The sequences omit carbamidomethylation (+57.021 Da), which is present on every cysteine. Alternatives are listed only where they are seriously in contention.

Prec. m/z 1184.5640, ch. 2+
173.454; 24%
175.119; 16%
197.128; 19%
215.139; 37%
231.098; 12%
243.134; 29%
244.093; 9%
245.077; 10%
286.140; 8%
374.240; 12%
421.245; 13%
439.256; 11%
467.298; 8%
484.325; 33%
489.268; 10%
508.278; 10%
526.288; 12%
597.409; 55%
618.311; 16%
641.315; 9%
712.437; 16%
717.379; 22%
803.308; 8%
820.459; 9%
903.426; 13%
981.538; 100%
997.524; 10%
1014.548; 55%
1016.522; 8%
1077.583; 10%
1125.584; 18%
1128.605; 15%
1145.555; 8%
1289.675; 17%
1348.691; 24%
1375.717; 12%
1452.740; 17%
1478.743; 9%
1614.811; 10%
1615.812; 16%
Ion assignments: y3 at 374.24; y4 at 489.27; y5 at 618.31; y6 at 717.38; y9 at 1014.55; y11 at 1289.68; y12 at 1452.74; b8 at 803.31; y9-NH3 at 997.52; y10-NH3 at 1125.58; internal DGL at 286.14; internal PSIVE at 526.29; internal PSIVED at 641.32
Proposed peptides:
* GSDEEDGLLYFQPSIVEDNLK - 90%
Modifications: none; Error: +0.7 ppm; Intensity explained: 29%; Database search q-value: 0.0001; Protein match: Cell shape-determining protein MreC (mreC, D5RAW3); Residues: 190-210; Observed mass: 2367.113 Da; Order not fixed by the main ion series: G1-L8, F11-Q12, P13-I15, N19-K21

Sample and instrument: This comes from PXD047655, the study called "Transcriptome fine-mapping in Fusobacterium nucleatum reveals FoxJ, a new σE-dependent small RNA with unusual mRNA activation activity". Sample from Fusobacterium nucleatum subsp. nucleatum ATCC 23726. Experimental condition: strain: ATCC 23726; material: cells; genome: NZ_CP028109.1. Protein digestion was performed with trypsin. Fragmentation was carried out by HCD, with Orbitrap Fusion as the instrument.